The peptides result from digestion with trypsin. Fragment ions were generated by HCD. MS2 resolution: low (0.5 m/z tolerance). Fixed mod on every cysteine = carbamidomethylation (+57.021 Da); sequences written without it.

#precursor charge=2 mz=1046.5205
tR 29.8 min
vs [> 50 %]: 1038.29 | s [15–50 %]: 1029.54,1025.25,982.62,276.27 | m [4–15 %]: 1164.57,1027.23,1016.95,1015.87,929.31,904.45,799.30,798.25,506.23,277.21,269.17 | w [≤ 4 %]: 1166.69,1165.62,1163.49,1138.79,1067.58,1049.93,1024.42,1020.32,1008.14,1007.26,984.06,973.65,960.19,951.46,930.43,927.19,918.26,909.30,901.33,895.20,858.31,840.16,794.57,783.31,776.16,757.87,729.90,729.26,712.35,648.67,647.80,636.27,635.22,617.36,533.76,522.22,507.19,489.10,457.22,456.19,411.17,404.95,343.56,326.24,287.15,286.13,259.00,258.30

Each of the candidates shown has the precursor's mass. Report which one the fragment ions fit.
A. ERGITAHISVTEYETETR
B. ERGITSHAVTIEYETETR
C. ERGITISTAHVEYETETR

C, ERGITISTAHVEYETETR. b and y ions matched to peaks: 13 for A, 14 for B and 19 for C.

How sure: confident
Assigned peaks: 269.17 (b2-NH3), 276.27 (y2), 286.13 (b2), 326.24 (b3-NH3), 456.19 (b4), 489.10 (y4-NH3), 506.23 (y4), 507.19 (y4 isotope), 635.22 (y5), 798.25 (y6), 1038.29 (precursor-NH3++), 1163.49 (y9), 1165.62 (b11), 1166.69 (b11 isotope)